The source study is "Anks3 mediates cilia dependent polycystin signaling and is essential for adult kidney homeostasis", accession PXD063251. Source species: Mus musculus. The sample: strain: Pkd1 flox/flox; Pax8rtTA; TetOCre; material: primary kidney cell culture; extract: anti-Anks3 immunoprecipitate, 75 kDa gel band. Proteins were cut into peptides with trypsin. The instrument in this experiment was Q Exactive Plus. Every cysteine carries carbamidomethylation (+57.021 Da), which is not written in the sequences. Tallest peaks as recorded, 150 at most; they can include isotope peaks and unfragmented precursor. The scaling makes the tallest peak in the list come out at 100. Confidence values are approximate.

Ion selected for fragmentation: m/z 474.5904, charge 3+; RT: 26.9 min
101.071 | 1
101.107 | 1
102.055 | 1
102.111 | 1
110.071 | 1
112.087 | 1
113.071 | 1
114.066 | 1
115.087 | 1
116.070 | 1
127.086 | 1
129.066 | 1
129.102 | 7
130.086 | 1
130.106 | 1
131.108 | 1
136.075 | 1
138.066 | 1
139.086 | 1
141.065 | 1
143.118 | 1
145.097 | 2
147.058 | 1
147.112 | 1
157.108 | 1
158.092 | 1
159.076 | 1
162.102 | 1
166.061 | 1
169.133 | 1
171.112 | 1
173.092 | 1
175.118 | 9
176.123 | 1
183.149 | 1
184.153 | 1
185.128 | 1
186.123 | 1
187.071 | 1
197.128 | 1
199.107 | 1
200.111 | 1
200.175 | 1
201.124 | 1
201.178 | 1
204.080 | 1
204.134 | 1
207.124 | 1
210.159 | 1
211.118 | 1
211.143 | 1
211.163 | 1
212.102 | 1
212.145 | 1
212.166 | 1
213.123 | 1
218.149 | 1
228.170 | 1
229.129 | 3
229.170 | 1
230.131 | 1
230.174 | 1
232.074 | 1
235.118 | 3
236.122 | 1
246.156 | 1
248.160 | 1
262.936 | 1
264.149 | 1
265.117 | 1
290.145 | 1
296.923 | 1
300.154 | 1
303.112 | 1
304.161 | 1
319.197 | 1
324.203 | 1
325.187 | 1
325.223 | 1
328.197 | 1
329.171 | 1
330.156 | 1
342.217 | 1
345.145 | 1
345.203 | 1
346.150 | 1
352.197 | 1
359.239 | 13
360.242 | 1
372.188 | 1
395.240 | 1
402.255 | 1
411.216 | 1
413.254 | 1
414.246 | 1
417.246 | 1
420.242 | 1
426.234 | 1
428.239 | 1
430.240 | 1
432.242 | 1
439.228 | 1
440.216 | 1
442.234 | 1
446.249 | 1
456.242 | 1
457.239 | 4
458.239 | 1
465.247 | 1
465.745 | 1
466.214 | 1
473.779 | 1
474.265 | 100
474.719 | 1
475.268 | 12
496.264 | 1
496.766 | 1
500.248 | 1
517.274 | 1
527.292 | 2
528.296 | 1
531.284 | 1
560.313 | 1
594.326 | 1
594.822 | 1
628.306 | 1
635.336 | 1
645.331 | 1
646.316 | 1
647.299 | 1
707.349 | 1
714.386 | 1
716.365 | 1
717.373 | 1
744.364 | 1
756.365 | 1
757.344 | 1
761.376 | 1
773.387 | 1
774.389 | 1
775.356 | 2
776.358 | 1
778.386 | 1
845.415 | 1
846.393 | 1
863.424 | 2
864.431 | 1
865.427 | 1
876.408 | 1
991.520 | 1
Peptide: PHPVKPMNTTATK
Probability correct: 80%
Lower-ranked matches: another sequence or form (confidence 20%)
Peak annotations: 129.102 = y1-H2O, 235.118 = b2, 863.424 = y8, 110.071 = imm H, 130.106 = y1-H2O isotope, 207.124 = a2, 101.107 = imm K, 496.264 = y9²⁺, 147.112 = y1, 864.431 = y8 isotope, 130.086 = y1-NH3, 991.520 = y9, 846.393 = y8-NH3, 594.326 = y11²⁺, 116.070 = y2-NH3²⁺, 236.122 = b2 isotope, 131.108 = y1-H2O 2nd isotope, 496.766 = y9²⁺ isotope, 442.234 = b8-H2O²⁺, 248.160 = y2, 845.415 = y8-H2O, 635.336 = y6, 865.427 = y8 2nd isotope, 319.197 = y3, 420.242 = y4